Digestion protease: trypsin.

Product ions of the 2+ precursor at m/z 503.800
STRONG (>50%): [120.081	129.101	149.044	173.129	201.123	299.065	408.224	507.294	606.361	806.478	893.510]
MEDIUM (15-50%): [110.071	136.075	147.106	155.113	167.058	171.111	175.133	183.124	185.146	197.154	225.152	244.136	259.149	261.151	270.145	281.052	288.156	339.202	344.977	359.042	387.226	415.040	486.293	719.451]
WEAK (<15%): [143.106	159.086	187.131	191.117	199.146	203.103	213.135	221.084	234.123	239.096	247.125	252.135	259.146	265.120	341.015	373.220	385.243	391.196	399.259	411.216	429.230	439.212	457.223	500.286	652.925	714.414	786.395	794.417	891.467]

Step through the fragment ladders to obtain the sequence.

The precursor appears at m/z 503.800 with charge 2+; its neutral mass is 1005.585 Da.

Series: y; read from: C-terminus; start: water plus a proton (19.018):
y(n) 408.224: +389.206 = an unresolved gap
y(n) 507.294: +99.070 = V
y(n) 606.361: +99.067 = V
y(n) 719.451: +113.090 = L/I
y(n) 806.478: +87.027 = S
y(n) 893.510: +87.032 = S
How far from the last y ion to MH+? 113.08 = L/I

b ladder as read from the N-terminus, with a proton (1.007) as the base:
b2 201.123: +200.116 = a gap that could be L/I + S, or T + V
b3 288.156: +87.033 = S

Combined: LSSLVV[389.206]. These steps give only the mass of each gap. L is written for L/I.

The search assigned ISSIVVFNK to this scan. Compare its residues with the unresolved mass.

Gap 389.206 -> FNK (389.206)
Total: 1005.586 Da calculated, 1005.585 Da from the precursor.

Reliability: 0.99
Peak identities:
ion	m/z
y3	408.224
y4	507.294
y5	606.361
y6	719.451
y7	806.478
y8	893.510
b2	201.123
b3	288.156
y1-H2O	129.101
y3-NH3	391.196
b3-H2O	270.145
a2	173.129
int SSIV	387.226
int SIVV	399.259
imm F	120.081